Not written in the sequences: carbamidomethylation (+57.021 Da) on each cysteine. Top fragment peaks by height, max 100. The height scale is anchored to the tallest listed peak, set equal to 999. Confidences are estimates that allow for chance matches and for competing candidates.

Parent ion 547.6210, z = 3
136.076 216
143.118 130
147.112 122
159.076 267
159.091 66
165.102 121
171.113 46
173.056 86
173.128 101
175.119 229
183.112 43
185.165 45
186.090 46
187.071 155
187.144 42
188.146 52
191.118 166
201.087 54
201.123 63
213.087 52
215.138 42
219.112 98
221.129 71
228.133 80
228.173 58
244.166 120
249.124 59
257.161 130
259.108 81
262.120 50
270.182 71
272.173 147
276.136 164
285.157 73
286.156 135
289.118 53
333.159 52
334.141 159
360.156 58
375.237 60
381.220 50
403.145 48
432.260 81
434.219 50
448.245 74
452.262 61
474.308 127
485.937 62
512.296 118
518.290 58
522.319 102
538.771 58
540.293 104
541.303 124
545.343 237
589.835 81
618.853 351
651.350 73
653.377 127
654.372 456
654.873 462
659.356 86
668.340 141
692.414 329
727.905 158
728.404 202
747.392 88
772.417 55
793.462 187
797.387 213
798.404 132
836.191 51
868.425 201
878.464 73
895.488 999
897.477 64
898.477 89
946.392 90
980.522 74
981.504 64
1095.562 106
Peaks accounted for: 175.119 -> y1+; 272.173 -> y2+; 522.319 -> y4+; 651.350 -> y5+; 895.488 -> y7+; 448.245 -> y7++; 512.296 -> y8++; 618.853 -> y11++; 654.372 -> y12++; 727.905 -> y13++; 187.071 -> b2+; 334.141 -> b3+; 878.464 -> y7-NH3+; 159.076 -> a2+; 186.090 -> internal-AGG; 276.136 -> internal-FAG; 285.157 -> internal-AGGV; 333.159 -> internal-FAGG; 654.873 -> y12++ iso1; 728.404 -> y13++ iso1
Sequence: DAFAGGVKPFELHPR
Probability: 0.99
Also possible: none found
Modified residues: none
Elemental formula: C76H113N21O20
Theoretical neutral mass: 1639.8471 Da
Explained intensity: 43%
Observed mass: 1639.841 Da
Residues whose order the peaks leave open: D1-A2, G5-V7, P9-F10, L12-H13
Probable co-eluting peptide: GDETFAVLSR (2+), giving 173.056 -> b2+; 375.237 -> y3+; 474.308 -> y4+; 545.343 -> y5+; 692.414 -> y6+; 793.462 -> y7+

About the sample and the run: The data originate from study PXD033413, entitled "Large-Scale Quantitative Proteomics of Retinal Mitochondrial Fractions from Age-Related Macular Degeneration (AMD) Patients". Biological source: Homo sapiens. Conditions of this sample: material: retinal pigment epithelium, organelle-enriched fraction; clinical group: early AMD (Minnesota Grading System stage 2). Protein cleavage by trypsin. The mass spectrometer was Orbitrap Fusion Lumos.